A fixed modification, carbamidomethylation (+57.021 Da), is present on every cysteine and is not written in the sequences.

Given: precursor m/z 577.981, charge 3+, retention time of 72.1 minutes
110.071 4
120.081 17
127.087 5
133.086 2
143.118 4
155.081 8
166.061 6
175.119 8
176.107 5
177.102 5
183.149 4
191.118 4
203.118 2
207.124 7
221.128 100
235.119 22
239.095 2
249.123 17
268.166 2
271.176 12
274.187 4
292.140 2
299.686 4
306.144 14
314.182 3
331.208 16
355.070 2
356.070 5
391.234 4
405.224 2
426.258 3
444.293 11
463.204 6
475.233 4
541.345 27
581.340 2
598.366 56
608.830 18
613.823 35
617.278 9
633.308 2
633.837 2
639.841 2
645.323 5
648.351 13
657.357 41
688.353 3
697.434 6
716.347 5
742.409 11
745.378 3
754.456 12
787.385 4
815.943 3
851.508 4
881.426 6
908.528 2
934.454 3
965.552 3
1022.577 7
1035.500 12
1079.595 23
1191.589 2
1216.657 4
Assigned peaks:
175.119: y1
274.187: y2
331.208: y3
444.293: y4
541.345: y5
271.176: y5^2+
598.366: y6
299.686: y6^2+
697.434: y7
754.456: y8
851.508: y9
426.258: y9^2+
908.528: y10
965.552: y11
1022.577: y12
1079.595: y13
1216.657: y14
608.830: y14^2+
657.357: y15^2+
742.409: y17^2+
815.943: y18^2+
249.123: b2
306.144: b3
881.426: b10
1035.500: b12
1191.589: b14
314.182: y3-NH3
581.340: y6-NH3
221.128: a2
127.087: int. GP-CO
155.081: int. GP
207.124: int. PH-CO
235.119: int. PH
268.166: int. GIP
292.140: int. PHG
405.224: int. GIPH
463.204: int. PHGGGG
110.071: imm. H
120.081: imm. F
Putative peptide: TFGIPHGGGGPGVGPIGVR
Match confidence: 0.99
Other candidates: none
Mods: none | Elemental formula: C78H122N24O21 | Theoretical neutral mass: 1730.9216 Da | Explained intensity: 79% | Order not shown by the fragments: none

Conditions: Source species: Phaffia rhodozyma. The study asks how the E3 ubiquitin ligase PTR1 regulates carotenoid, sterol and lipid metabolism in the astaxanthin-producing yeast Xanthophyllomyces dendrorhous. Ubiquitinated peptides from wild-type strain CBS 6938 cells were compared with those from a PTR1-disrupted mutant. Sample details: strain: CBS 6938; material: cells; time: 12 h culture; extract: K-ε-GG ubiquitin remnant peptide enrichment. Digestion protease: trypsin. The measurements used Q Exactive HF-X as the mass spectrometer and HCD for fragmentation.